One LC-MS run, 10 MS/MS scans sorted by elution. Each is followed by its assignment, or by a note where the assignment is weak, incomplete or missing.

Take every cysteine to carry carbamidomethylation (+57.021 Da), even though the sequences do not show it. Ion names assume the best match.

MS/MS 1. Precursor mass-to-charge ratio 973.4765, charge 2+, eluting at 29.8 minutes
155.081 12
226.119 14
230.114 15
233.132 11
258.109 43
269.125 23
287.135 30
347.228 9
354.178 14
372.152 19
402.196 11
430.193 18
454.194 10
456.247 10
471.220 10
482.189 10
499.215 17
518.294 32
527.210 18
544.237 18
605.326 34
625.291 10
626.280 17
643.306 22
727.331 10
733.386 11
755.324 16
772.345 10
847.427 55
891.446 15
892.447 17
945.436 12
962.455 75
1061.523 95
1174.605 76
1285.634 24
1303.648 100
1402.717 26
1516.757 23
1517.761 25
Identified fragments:
347.228  y3
518.294  y5
605.326  y6
733.386  y7
847.427  y8
962.455  y9
1061.523  y10
1174.605  y11
1303.648  y12
1402.717  y13
1516.757  y14
287.135  b3
430.193  b4
544.237  b5
643.306  b6
772.345  b7
945.436  y9-NH3
1285.634  y12-H2O
155.081  b2-H2O
269.125  b3-H2O
527.210  b5-NH3
625.291  b6-H2O
626.280  b6-NH3
755.324  b7-NH3
402.196  a4
230.114  internal NE(+14.02)-CO
258.109  internal NE(+14.02)
372.152  internal NE(+14.02)N
456.247  internal NVEI
471.220  internal NE(+14.02)NV
1517.761  y14 isotope
Proposed sequence: ATNE(+14.02)NVEIVDNQSGNTVK
Chance of being right: 0.90

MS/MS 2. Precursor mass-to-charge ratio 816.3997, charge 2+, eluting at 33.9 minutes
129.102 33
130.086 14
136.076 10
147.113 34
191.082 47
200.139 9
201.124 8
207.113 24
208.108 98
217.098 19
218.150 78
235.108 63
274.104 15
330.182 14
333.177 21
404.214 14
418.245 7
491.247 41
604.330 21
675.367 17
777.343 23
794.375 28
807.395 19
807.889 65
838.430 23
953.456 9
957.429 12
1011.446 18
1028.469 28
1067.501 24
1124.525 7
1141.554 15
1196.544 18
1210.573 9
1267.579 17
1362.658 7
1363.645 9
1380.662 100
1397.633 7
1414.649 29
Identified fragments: none made
Proposed sequence: no confident match

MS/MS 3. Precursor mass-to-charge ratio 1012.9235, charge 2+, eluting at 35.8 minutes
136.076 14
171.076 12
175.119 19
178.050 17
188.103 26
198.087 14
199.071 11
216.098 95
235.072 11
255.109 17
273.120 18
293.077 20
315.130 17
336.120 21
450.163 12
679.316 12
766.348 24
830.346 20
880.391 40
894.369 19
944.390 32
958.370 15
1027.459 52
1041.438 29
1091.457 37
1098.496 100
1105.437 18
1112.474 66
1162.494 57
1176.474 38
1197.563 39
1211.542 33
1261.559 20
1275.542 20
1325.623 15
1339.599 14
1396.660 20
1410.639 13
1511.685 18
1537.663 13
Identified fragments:
175.119  y1
1275.542  y11
216.098  b2
273.120  b3
198.087  b2-H2O
199.071  b2-NH3
255.109  b3-H2O
188.103  a2
315.130  internal DAQ
336.120  internal GYD
136.076  immonium Y
Proposed sequence: NTGYDAQEAFNSGNSMYR
Chance of being right: 0.40

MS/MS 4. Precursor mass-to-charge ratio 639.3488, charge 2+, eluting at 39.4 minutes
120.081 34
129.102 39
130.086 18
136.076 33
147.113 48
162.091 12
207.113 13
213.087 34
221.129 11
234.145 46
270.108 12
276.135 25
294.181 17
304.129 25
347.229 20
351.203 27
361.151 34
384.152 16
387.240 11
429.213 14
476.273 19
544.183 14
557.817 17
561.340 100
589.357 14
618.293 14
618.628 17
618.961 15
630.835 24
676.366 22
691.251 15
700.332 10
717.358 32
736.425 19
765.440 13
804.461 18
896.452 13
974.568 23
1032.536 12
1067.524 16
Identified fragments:
147.113  y1
294.181  y2
351.203  y3
561.340  y5
676.366  y6
804.461  y7
974.568  y9
304.129  b2
361.151  b3
717.358  b6
129.102  y1-H2O
130.086  y1-NH3
700.332  b6-NH3
162.091  a1
276.135  a2
630.835  p-NH3++
213.087  internal DP
120.081  immonium F
136.076  immonium Y
Proposed sequence: (+26.02)-YNGLKDPLGFK
Chance of being right: 0.85

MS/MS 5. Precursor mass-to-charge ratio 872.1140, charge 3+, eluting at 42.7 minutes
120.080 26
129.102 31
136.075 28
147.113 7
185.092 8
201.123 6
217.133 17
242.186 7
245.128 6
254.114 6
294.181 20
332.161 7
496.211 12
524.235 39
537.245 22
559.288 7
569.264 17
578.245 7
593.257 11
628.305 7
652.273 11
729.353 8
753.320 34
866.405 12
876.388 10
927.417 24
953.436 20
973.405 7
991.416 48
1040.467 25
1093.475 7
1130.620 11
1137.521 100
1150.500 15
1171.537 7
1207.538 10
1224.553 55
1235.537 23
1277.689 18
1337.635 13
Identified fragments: none made
Proposed sequence: none found

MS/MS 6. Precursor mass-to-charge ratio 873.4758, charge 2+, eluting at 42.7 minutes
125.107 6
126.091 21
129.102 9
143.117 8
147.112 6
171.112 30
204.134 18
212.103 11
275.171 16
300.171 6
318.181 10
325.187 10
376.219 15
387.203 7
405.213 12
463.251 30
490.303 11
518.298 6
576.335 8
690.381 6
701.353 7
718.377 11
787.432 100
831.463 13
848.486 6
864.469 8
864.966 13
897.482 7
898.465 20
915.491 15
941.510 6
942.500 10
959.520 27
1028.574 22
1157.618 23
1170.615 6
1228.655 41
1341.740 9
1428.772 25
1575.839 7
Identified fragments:
147.112  y1
204.134  y2
275.171  y3
376.219  y4
463.251  y5
576.335  y6
690.381  y7
787.432  y8
915.491  y9
1028.574  y10
1157.618  y11
1228.655  y12
1341.740  y13
1428.772  y14
1575.839  y15
171.112  b1
318.181  b2
405.213  b3
518.298  b4
718.377  b6
831.463  b7
959.520  b8
1170.615  b10
129.102  y1-H2O
897.482  y9-H2O
898.465  y9-NH3
300.171  b2-H2O
387.203  b3-H2O
701.353  b6-NH3
941.510  b8-H2O
942.500  b8-NH3
143.117  a1
490.303  a4
864.469  p-H2O++
864.966  p-NH3++
212.103  internal PN
325.187  internal PNI
Proposed sequence: (+42.01)-KFSIAELQPNISTAGK
Chance of being right: 0.90

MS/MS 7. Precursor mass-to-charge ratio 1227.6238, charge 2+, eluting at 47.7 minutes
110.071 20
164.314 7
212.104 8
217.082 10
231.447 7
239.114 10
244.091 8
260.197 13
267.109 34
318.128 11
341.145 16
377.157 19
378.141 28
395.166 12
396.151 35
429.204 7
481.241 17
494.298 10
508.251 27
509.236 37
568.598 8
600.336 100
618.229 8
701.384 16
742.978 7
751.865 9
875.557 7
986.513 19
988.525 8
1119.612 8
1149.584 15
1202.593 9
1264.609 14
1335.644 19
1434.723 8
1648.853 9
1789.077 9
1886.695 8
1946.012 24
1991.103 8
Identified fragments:
260.197  y2
600.336  y6
701.384  y7
986.513  y10
1149.584  y11
1264.609  y12
1335.644  y13
1434.723  y14
1648.853  y16
1946.012  y19
267.109  b2
396.151  b3
509.236  b4
1119.612  b10
378.141  b3-H2O
239.114  a2
481.241  a4
212.104  internal PGG
244.091  internal GGE
341.145  internal PGGE
110.071  immonium H
Proposed sequence: HEQ(+0.98)IPLSLTVADYGDLTPGGELK
Chance of being right: 0.90

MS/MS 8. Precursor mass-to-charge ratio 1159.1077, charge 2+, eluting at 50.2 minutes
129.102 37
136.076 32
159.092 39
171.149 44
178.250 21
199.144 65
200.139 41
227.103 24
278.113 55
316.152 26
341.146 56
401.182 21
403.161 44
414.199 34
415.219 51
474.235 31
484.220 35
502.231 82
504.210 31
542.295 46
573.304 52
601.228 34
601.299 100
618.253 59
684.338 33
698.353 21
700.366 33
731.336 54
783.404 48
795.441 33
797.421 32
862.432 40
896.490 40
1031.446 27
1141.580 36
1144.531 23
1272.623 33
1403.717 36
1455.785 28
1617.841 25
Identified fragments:
862.432  y7
1403.717  y12
1617.841  y14
199.144  b2
415.219  b4
601.299  b5
700.366  b6
1455.785  b13
783.404  b7-H2O
896.490  b8-H2O
171.149  a2
573.304  a5
316.152  internal VTD
341.146  internal PEN
401.182  internal DWV
403.161  internal TDW
414.199  internal PNTT
502.231  internal VTDW
504.210  internal PENY
618.253  internal PENYN
731.336  internal PENYNI
136.076  immonium Y
159.092  immonium W
Proposed sequence: VVTDWVTIKPNTTPENYNIL
Chance of being right: 0.90

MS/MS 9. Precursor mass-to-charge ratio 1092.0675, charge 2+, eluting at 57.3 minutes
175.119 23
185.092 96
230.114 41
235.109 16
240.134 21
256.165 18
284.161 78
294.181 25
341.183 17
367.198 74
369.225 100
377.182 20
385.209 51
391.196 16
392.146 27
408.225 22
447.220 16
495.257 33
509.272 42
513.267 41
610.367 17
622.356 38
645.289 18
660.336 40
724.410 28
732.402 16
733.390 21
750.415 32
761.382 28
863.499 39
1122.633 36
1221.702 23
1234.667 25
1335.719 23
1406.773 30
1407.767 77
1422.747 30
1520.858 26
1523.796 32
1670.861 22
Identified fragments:
175.119  y1
369.225  y3
610.367  y5
724.410  y6
1122.633  y10
1221.702  y11
1407.767  y13
1520.858  y14
392.146  b3
645.289  b6-H2O
235.109  a2
Proposed sequence: DFEVTALGEVGLLN(+0.98)NQIPPR
Chance of being right: 0.75
Lower-ranked matches: DFEVTALGEVGLLNN(+0.98)QIPPR (confidence 0.05)
The site of the modification is ambiguous.

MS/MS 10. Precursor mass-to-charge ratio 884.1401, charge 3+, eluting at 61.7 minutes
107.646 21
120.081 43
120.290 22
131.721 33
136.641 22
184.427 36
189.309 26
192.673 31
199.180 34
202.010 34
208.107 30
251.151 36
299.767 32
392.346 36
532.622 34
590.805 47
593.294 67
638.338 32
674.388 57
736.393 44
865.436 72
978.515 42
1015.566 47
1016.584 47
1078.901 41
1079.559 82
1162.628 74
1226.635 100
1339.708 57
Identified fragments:
736.393  y6
865.436  y7
978.515  y8
1079.559  y9
1226.635  y10
1339.708  y11
1015.566  y9-CH4SO
1162.628  y10-CH4SO
208.107  b2-H2O
590.805  b11-H2O++
120.081  immonium F
Proposed sequence: QPSPDIKPFSTLIFTIEM(+15.99)LSIEK
Chance of being right: 0.90

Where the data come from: organism=Prevotella intermedia ATCC 25611 = DSM 20706. Sample details: strain: ATCC 25611. Enzymatic digestion was performed using trypsin. The experiment used Orbitrap Fusion Lumos as its mass spectrometer.